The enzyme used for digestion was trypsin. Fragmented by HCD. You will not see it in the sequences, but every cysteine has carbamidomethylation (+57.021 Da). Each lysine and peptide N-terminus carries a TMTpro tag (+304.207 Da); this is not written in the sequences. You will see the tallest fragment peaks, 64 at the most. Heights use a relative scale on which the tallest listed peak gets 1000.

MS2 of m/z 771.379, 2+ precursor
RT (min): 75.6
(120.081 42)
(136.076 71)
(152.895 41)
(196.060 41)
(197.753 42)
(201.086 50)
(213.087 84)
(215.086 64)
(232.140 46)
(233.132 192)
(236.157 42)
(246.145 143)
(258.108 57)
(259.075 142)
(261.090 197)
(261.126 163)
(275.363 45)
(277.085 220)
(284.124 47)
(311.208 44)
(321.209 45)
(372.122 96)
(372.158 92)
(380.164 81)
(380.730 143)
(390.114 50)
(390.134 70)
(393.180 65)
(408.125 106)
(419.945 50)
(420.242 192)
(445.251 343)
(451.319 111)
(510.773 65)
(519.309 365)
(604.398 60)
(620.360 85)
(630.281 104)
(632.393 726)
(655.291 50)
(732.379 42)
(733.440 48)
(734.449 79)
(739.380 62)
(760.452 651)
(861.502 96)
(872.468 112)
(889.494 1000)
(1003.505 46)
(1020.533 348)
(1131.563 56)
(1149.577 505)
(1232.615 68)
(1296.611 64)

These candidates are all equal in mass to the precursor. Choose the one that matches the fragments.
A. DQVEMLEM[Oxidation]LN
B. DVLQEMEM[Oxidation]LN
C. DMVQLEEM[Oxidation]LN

B.

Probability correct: 99%
Peak labels:
246.145  y_2
393.180  y_3
420.242  b_1
519.309  b_2
632.393  b_3
760.452  b_4
889.494  b_5
1020.533  b_6
1149.577  b_7
1296.611  b_8
872.468  b_5-NH3
1003.505  b_6-NH3
1131.563  b_7-H2O
1232.615  b_8-CH4SO
604.398  a_3
861.502  a_5
739.380  prec-CH4SO^2
233.132  internal M[Oxidation]L-CO
258.108  internal QE
259.075  internal EM[Oxidation]-H2O
261.090  internal EM
261.126  internal M[Oxidation]L
277.085  internal EM[Oxidation]
372.122  internal EME-H2O
390.114  internal MEM[Oxidation]-H2O
390.134  internal EME
408.125  internal MEM[Oxidation]